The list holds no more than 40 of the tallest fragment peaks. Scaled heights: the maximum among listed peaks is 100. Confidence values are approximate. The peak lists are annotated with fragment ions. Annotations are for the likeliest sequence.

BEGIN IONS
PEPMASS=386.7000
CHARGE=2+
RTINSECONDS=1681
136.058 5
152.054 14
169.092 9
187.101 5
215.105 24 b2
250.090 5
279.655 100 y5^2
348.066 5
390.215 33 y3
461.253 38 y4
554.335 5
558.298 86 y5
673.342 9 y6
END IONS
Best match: VDPASQR - 0.95
Mods: none | Elemental formula: C31H53N11O12 | Precursor mass error: -2.7 ppm | Protein's organism: Chlamydomonas reinhardtii | Observed mass: 771.385 Da | Residues the ladder does not order: S5-R7

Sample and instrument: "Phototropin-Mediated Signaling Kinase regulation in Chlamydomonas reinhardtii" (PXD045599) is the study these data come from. Taxon: Chlamydomonas reinhardtii. Proteolytic enzyme: trypsin. The mass spectrometer was TripleTOF 5600.